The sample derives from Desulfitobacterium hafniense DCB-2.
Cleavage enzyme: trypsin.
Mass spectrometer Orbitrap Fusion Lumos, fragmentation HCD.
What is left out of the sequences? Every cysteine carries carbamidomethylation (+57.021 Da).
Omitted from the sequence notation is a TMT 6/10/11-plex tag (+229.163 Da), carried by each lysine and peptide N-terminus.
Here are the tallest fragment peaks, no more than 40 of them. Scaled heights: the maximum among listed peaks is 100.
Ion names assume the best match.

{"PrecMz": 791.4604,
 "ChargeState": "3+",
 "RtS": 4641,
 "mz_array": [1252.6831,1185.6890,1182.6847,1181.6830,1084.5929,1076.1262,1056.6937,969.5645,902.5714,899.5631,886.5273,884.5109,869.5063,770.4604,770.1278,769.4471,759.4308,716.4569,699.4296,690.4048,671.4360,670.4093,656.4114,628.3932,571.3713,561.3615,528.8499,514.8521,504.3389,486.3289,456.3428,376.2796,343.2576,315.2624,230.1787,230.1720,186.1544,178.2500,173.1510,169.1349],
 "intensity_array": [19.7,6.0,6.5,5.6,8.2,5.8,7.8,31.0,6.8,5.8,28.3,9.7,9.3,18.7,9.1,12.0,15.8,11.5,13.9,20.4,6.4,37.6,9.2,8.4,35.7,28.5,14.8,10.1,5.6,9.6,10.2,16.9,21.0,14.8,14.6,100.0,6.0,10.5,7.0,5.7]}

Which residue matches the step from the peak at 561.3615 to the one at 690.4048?
The gap comes to 129.0433. The residue that fits is glutamate (E), residue mass 129.0426.

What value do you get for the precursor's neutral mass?
Taking the proton mass 1.00728 off the m/z and then multiplying by 3 gives 2371.359 Da.

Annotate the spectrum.
376.2796 (y1 +K); 504.3389 (y2 +Q); 561.3615 (y3 +G); 690.4048 (y4 +E); 886.5273 (y6 +PV); 343.2576 (b1 +I); 456.3428 (b2 +L); 571.3713 (b3 +D); 628.3932 (b4 +G); 699.4296 (b5 +A); 1056.6937 (b6 +K); 528.8499 (b6^2); 670.4093 (b9^2 +PAD); 486.3289 (y2-H2O); 869.5063 (y6-NH3); 969.5645 (y7-CH4SO); 1084.5929 (y8-CH4SO); 1252.6831 (y10-CH4SO); 315.2624 (a1); 671.4360 (a5); 770.1278 (precursor-CH4SO^3); 230.1720 (cleaved tag); 770.4604 (precursor-CH4SO^3 isotope)

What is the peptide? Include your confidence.
ILDGAKPADM(ox)PVEGQK
Confidence in the match: 99%

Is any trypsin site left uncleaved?
It has none.

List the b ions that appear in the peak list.
b1, b2, b3, b4, b5, b6 and b9.

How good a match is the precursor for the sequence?
Theoretical m/z = 791.4536, thus error = +8.6 ppm.